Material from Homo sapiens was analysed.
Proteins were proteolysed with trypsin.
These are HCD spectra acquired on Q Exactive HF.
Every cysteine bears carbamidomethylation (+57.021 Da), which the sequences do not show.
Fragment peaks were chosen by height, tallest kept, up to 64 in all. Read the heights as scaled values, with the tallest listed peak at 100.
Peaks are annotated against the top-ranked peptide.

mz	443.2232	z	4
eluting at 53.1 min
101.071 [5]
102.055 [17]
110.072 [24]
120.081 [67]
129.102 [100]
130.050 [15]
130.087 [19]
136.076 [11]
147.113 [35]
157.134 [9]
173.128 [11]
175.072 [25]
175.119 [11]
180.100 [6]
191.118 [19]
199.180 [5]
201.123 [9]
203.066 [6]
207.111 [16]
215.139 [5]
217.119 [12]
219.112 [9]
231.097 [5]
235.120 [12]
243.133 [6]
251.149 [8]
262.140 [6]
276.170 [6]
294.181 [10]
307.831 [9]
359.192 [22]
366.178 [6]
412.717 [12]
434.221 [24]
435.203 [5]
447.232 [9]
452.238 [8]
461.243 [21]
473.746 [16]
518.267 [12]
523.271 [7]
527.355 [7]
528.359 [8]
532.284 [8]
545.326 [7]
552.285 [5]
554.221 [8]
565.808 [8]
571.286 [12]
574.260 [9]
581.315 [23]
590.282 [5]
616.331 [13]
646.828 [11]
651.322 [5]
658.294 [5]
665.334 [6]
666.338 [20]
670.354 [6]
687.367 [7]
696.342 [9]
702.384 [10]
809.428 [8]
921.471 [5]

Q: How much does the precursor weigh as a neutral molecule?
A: From (m/z − 1.00728) × 4 we get 1768.864 Da.

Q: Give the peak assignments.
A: E immonium (102.055) | H immonium (110.072) | F immonium (120.081) | y1-18 (129.102) | y1-17 (130.087) | y1 (147.113) | a2 (175.072) | y3^2+ (180.100) | b2 (203.066) | y2 (262.140) | y8^3+ (307.831) | y3 (359.192) | y7^2+ (412.717) | y8-18^2+ (452.238) | y8^2+ (461.243) | y13^3+ (523.271) | y14^3+ (552.285) | y10^2+ (590.282) | y11^2+ (646.828) | y6 (687.367) | y8 (921.471)

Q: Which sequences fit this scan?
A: DSFKIEEPHEAKPDK [99%]

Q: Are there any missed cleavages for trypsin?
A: Cleavage was missed after K4, for a total of 1.

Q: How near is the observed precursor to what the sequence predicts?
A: Compared with the calculated m/z (443.2231), the error amounts to +0.3 ppm.

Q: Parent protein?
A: Microtubule-associated protein 2 (MAP2, P11137), residues 364 to 378.